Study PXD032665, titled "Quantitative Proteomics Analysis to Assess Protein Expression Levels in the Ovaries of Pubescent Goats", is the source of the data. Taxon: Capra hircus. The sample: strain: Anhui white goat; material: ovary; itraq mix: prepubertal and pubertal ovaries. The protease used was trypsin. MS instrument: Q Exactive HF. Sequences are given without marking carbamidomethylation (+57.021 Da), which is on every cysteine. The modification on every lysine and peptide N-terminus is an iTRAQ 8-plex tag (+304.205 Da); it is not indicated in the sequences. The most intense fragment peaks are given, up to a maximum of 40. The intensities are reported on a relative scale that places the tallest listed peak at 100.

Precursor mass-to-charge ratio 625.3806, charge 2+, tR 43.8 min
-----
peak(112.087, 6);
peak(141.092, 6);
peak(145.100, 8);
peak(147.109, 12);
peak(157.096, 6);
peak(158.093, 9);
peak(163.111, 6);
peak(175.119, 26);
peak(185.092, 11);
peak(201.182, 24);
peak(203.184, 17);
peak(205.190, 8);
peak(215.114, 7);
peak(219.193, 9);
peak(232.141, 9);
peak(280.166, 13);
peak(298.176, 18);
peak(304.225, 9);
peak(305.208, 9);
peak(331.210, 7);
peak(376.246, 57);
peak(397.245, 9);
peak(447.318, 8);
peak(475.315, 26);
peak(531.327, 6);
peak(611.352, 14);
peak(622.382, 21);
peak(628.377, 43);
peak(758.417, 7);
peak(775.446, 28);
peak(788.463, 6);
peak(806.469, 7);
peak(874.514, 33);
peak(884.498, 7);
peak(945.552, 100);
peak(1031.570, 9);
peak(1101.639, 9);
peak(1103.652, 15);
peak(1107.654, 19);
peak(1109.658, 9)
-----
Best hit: no reliable match
Neutral mass: 1248.747 Da